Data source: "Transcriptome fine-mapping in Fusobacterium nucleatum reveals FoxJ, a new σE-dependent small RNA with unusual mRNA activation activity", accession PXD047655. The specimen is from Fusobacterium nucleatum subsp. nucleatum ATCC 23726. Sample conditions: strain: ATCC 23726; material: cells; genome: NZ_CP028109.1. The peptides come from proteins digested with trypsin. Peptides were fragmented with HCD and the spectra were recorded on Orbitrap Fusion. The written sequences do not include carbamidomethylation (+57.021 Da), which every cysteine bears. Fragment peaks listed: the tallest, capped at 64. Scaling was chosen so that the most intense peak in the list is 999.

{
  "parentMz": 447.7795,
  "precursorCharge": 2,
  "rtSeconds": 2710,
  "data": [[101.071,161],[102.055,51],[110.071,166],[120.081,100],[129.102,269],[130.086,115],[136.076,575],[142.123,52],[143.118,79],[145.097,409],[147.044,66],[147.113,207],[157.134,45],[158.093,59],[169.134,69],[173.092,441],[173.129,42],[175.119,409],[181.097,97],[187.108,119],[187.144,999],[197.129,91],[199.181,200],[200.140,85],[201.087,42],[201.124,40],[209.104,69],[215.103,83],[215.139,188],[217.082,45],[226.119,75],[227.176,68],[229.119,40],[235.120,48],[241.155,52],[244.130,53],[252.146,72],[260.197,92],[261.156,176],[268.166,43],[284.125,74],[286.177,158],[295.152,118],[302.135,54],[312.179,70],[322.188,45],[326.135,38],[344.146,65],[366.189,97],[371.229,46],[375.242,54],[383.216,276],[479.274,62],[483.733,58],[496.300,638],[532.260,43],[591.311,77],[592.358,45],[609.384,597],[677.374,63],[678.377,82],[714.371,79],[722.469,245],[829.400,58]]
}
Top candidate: TAIIIAHR [confident]
Theoretical neutral mass: 893.5447 Da | Mass error: -0.3 ppm | Share of listed intensity explained: 46% | Taxon: Fusobacterium nucleatum | Precursor neutral mass: 893.544 Da | Residues the ladder does not order: T1-A2
Identified fragments: 175.119 (y1), 312.179 (y2), 383.216 (y3), 496.300 (y4), 609.384 (y5), 722.469 (y6), 173.092 (b2), 286.177 (b3), 158.093 (y1-17), 295.152 (y2-17), 366.189 (y3-17), 479.274 (y4-17), 592.358 (y5-17), 268.166 (b3-18), 145.097 (a2), 199.181 (internal-II-28), 209.104 (internal-AH), 227.176 (internal-II), 322.188 (internal-IAH), 110.071 (H immonium)